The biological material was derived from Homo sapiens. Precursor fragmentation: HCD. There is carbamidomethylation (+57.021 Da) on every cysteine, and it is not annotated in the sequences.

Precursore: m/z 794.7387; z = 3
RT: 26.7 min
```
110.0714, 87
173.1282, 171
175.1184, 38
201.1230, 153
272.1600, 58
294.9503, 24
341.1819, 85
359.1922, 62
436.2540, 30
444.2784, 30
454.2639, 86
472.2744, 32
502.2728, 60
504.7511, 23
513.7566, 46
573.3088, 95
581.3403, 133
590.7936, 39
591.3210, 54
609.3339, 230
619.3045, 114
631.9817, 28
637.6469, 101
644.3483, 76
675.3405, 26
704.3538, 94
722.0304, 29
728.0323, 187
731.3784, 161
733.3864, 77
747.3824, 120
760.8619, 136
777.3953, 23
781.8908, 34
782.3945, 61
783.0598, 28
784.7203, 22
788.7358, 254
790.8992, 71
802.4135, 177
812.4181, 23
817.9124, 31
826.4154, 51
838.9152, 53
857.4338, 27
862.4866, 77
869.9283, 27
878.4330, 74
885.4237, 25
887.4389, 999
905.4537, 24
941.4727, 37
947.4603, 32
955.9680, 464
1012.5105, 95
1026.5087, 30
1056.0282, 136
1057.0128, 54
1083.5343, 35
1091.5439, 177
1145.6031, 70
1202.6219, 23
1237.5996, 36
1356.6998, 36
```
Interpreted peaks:
175.12 → y1+
502.27 → y5+
573.31 → y6+
644.35 → y7+
731.38 → y8+
802.41 → y9+
1026.51 → y11+
513.76 → y11++
1083.53 → y12+
590.79 → y13++
1237.60 → y14+
619.30 → y14++
760.86 → y17++
838.92 → y18++
887.44 → y19++
955.97 → y20++
1012.51 → y21++
1056.03 → y22++
704.35 → y22+++
1091.54 → y23++
728.03 → y23+++
201.12 → b2+
272.16 → b3+
359.19 → b4+
472.27 → b5+
609.33 → b6+
862.49 → b8+
1145.60 → b11+
1202.62 → b12+
1356.70 → b14+
747.38 → b15++
790.90 → b16++
826.42 → b17++
869.93 → b18++
905.45 → b19++
504.75 → y11-H2O++
878.43 → y19-H2O++
947.46 → y20-NH3++
341.18 → b4-H2O+
454.26 → b5-H2O+
591.32 → b6-H2O+
781.89 → b16-H2O++
173.13 → a2+
444.28 → a5+
581.34 → a6+
788.74 → prec-H2O+++
110.07 → imm(H)
782.39 → b16-H2O++ 13C
Putative IDs:
1) SLASLHPRPGEGPGHSASAAGAQAR - almost certain
Precursor mass error: -0.2 ppm
Intensity explained: 90%
Cleavages seen: 18 of 24
Protein: Zinc finger protein 219 (ZNF219, Q9P2Y4)
Precursor neutral mass: 2381.194 Da